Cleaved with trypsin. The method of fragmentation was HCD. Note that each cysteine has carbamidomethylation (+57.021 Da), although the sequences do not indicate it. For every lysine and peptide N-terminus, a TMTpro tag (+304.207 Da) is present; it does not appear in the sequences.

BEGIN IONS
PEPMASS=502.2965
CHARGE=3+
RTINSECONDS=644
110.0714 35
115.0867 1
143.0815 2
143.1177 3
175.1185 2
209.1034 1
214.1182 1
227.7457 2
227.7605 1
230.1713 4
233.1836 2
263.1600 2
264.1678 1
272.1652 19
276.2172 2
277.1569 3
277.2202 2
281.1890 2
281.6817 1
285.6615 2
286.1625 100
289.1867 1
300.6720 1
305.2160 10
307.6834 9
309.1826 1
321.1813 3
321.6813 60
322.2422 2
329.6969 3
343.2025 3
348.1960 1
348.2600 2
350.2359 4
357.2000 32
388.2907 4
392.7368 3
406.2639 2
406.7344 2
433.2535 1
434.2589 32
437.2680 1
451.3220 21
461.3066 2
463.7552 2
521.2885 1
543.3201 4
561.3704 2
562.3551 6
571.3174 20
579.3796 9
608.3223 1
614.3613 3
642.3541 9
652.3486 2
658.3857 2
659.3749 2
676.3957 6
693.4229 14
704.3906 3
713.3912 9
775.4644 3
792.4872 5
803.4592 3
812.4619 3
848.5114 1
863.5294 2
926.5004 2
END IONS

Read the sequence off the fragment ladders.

The precursor has m/z 502.2965 and charge 3+, which gives a neutral mass of 1503.868 Da.

For the y series, read from the C-terminus and start from water plus a proton (19.018):
y1 451.3220: +432.3042 = K(+304.21)
y2 579.3796: +128.0576 = Q
y3 693.4229: +114.0433 = N
y4 792.4872: +99.0643 = V
y5 863.5294: +71.0422 = A
Interval from the last y ion to the full peptide (MH+): 641.35 = a gap, not read here

b fragments, read from the N-terminus, starting with one proton (1.007):
b1 434.2589: +433.2516 = E with the terminal +304.21
b2 571.3174: +137.0585 = H
b3 642.3541: +71.0367 = A
b4 713.3912: +71.0371 = A
b5 812.4619: +99.0707 = V
b6 926.5004: +114.0385 = N
(MH+ - H2O) less the final b ion: 560.36 = a gap that fits K(+304.21) + Q (order open)

EHAAVNQK, calculated mass 1503.865 Da, is the peptide that was matched.

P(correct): 99%
Peak assignments: 110.0714: H immonium, 115.0867: internal AA-CO, 143.0815: internal AA, 209.1034: internal HA, 214.1182: internal VN, 277.1569: b(2)-H2O++, 281.6817: y(2)-NH3++, 286.1625: b(2)++, 305.2160: whole tag, 321.6813: b(3)++, 348.1960: b(4)-H2O++, 357.2000: b(4)++, 406.2639: a(1), 406.7344: b(5)++, 434.2589: b(1), 451.3220: y(1), 463.7552: b(6)++, 543.3201: a(2), 561.3704: y(2)-H2O, 562.3551: y(2)-NH3, 571.3174: b(2), 579.3796: y(2), 614.3613: a(3), 642.3541: b(3), 676.3957: y(3)-NH3, 693.4229: y(3), 713.3912: b(4), 775.4644: y(4)-NH3, 792.4872: y(4), 812.4619: b(5), 863.5294: y(5), 926.5004: b(6)